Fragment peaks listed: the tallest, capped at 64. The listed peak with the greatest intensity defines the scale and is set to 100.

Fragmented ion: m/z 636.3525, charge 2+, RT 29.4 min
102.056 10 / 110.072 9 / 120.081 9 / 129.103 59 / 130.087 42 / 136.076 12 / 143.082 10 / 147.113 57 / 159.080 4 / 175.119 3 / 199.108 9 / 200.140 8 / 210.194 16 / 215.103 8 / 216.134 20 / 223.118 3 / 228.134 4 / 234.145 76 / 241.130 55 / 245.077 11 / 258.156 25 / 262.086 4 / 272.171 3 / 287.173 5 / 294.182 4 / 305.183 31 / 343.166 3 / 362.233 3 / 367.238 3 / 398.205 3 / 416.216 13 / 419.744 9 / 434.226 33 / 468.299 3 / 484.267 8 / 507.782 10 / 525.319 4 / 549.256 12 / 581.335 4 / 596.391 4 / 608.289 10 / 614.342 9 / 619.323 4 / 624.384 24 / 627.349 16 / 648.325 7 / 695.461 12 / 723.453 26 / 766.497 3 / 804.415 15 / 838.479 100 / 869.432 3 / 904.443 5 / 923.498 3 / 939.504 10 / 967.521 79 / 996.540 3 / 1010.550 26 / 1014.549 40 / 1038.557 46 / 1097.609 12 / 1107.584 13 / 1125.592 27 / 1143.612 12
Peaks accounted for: b8 = 838.48 | b9 = 967.52 | y2 = 234.15 | y1-H2O = 129.10 | y1 = 147.11 | b2-NH3 = 241.13 | b10 = 1038.56 | y1-NH3 = 130.09 | y10 = 1014.55 | y4 = 434.23 | y3 = 305.18 | b11 = 1125.59 | b7 = 723.45 | b2 = 258.16 | b6 = 624.38 | y2-H2O = 216.13 | precursor-H2O++ = 627.35 | y8 = 804.42 | y4-H2O = 416.22 | b11-H2O = 1107.58 | y5 = 549.26 | a7 = 695.46 | internal DE = 245.08 | imm(E) = 102.06 | y10++ = 507.78 | b8++ = 419.74 | internal VD = 215.10 | b9++ = 484.27 | y6 = 648.33 | y3-H2O = 287.17 | a6 = 596.39 | b5 = 525.32 | internal PLGVVD = 581.34 | b4 = 468.30 | internal PLGV = 367.24 | y10-H2O = 996.54 | b7++ = 362.23
Matches:
#1 TRPLGVVDEASK (confidence 99%)
Modified residues: none
Elemental formula: C54H94N16O19
Theoretical neutral mass: 1270.6881 Da
Share of listed intensity explained: 82%
Protein match: Succinyl-CoA:coenzyme A transferase (cat1, Q185L6)
Taxon: Clostridioides difficile
Measured neutral mass: 1270.690 Da

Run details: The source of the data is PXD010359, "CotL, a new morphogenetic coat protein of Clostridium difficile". The sample material stems from Clostridioides difficile 630. The sample: strain: 630; material: spores; extract: total spore proteins, urea 8 M. The proteins were cleaved with trypsin. These are HCD spectra acquired on Q Exactive HF.